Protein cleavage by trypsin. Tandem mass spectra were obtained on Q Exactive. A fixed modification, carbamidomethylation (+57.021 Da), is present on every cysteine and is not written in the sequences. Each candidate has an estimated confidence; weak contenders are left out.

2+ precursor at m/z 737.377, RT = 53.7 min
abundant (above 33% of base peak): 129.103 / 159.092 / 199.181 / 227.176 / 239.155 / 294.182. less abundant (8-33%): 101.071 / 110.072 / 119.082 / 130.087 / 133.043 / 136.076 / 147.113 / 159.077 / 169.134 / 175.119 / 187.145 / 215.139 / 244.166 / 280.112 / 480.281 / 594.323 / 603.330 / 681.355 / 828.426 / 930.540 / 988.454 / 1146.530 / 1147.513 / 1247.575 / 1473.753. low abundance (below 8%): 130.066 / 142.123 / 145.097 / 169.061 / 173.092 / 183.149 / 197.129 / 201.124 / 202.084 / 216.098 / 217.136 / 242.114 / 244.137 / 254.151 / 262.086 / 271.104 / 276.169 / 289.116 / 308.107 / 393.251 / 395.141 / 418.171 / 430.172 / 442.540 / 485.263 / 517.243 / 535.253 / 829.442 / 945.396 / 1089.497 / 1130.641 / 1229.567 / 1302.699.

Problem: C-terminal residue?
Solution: K (lysine).

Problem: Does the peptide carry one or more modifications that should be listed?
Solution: No modification to report.

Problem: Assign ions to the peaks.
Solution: 147.11 -> y1 +K | 294.18 -> y2 +F | 393.25 -> y3 +V | 480.28 -> y4 +S | 594.32 -> y5 +N | 681.36 -> y6 +S | 828.43 -> y7 +F | 988.45 -> y8 +C | 1089.50 -> y9 +T | 1146.53 -> y10 +G | 1247.58 -> y11 +T | 227.18 -> b2 +IL | 129.10 -> y1-H2O | 130.09 -> y1-NH3 | 276.17 -> y2-H2O | 1229.57 -> y11-H2O | 199.18 -> a2 | 159.08 -> TG internal | 187.15 -> LT-CO internal | 197.13 -> LT-H2O internal | 202.08 -> SN internal | 215.14 -> LT internal | 262.09 -> TC internal | 271.10 -> SNS-H2O internal | 280.11 -> CF-CO internal | 289.12 -> SNS internal | 308.11 -> CF internal | 395.14 -> CFS internal | 133.04 -> Imm-C(cam)

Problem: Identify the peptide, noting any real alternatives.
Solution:
1. ILTGTCFSNSVFK (firm)

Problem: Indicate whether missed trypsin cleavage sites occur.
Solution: No missed sites.